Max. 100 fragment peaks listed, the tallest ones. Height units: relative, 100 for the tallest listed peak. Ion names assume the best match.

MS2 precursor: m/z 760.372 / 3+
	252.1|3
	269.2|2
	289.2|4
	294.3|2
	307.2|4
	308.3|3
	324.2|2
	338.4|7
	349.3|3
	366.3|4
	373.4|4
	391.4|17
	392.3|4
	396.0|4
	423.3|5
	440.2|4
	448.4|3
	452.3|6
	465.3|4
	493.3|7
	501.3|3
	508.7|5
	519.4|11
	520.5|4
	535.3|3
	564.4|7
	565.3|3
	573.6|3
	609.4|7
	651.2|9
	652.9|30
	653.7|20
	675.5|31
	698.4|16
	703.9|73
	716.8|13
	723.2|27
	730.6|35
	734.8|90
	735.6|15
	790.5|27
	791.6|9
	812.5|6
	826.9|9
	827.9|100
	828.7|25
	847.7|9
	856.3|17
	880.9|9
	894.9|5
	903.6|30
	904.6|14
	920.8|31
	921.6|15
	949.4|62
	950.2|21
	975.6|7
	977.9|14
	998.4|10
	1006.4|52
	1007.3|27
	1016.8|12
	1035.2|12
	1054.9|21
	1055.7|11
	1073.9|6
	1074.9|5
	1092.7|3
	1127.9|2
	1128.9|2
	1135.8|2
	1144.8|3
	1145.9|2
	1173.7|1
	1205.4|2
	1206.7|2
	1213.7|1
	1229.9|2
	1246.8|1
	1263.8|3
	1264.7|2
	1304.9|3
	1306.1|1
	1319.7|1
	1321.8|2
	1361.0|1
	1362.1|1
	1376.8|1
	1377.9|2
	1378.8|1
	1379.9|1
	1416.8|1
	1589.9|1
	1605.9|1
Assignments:
* 252.1 = b2-NH3
* 269.2 = b2
* 338.4 = y6++
* 366.3 = b3-NH3
* 391.4 = y3
* 392.3 = y3 M+1
* 396.0 = y7++
* 423.3 = b4-NH3
* 440.2 = b4
* 452.3 = y8++
* 501.3 = y4-H2O
* 519.4 = y4
* 520.5 = y4 M+1
* 609.4 = b5-NH3
* 652.9 = y11++
* 675.5 = y6
* 734.8 = y12++
* 790.5 = y7
* 791.6 = y7 M+1
* 812.5 = b6
* 827.9 = y13++
* 880.9 = b14++
* 903.6 = y8
* 904.6 = y8 M+1
* 920.8 = y14++
* 949.4 = y15++
* 975.6 = b7
* 1006.4 = y16++
* 1016.8 = y9
* 1054.9 = y17++
* 1144.8 = y10
* 1145.9 = y10 M+1
* 1304.9 = y11
* 1306.1 = y11 M+1
Match: [+57.0215]-NPNGWWYC[+57.0215]QILDGVKPFK (fair, 65%); or none of these (speculative, 35%)

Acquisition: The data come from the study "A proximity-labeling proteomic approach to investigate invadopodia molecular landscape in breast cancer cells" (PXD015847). The sample under study is from Homo sapiens. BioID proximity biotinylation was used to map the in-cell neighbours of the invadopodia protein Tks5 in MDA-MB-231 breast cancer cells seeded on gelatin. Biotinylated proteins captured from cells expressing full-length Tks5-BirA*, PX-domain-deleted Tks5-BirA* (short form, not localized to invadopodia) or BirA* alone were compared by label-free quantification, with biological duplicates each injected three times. The sample: strain: MDA-MB-231; material: cells; extract: avidin pulldown of biotinylated proteins. Proteins were digested with trypsin. Data acquired on LTQ Orbitrap Velos. MS2 resolution: low (0.5 m/z tolerance).